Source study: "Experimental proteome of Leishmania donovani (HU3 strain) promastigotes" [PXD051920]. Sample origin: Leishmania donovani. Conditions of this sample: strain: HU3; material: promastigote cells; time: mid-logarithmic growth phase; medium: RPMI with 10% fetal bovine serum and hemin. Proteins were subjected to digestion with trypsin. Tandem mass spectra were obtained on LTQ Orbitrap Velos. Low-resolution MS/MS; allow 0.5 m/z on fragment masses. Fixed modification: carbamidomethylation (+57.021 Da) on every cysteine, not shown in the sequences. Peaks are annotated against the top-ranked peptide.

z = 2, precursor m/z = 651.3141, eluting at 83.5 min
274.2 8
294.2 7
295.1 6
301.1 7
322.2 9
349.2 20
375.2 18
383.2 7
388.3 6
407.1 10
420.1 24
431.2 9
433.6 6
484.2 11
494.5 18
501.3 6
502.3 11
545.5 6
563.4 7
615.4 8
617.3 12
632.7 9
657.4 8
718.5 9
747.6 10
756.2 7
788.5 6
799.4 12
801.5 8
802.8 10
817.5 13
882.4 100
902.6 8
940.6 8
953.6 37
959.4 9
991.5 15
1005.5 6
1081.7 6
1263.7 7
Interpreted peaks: 294.2 y(2) +FK | 494.5 y(4) +AE | 657.4 y(5) +Y | 882.4 y(7) +PQ | 953.6 y(8) +A | 1081.7 y(9) +Q | 349.2 b(3) +YGQ | 420.1 b(4) +A | 991.5 b(9)-NH3 | 617.3 a(6)
Assignment: YGQAPQYAEFK
Confidence: almost certain, 99%
PTMs: none
Share of listed intensity explained: 49%
Bonds covered: 6 of 10
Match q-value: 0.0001